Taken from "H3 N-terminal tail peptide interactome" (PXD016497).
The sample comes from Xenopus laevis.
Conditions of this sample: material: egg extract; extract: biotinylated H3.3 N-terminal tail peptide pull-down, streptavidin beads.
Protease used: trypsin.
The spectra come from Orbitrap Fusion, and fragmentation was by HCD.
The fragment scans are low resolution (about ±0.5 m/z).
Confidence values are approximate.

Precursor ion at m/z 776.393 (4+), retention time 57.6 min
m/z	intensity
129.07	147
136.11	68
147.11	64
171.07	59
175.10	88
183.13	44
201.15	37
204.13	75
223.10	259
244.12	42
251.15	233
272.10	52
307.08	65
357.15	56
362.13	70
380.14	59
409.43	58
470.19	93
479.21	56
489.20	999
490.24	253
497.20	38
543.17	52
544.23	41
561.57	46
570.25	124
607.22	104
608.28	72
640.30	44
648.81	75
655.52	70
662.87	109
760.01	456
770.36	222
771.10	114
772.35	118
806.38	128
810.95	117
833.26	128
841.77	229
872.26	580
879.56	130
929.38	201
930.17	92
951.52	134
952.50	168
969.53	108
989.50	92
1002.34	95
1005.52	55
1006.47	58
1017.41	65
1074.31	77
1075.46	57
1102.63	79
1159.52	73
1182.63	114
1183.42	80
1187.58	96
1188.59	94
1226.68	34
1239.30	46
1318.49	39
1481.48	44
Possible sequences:
#1 HIEVQILGDKYGNVVHLYERDC[Dioxidation]SVQR, probability 0.80
Ions assigned:
m/z 136.11: Imm-Y
m/z 175.10: y1
m/z 223.10: a2
m/z 251.15: b2
m/z 362.13: b3-H2O
m/z 380.14: b3
m/z 479.21: b4
m/z 489.20: y4
m/z 490.24: y4 isotope
m/z 607.22: b5
m/z 648.81: b11++
m/z 833.26: b7 or b15++
m/z 872.26: b22+++
m/z 951.52: y24+++
m/z 989.50: y25+++
m/z 1005.52: b9
m/z 1006.47: y8-H2O
m/z 1182.63: b20++
m/z 1187.58: y9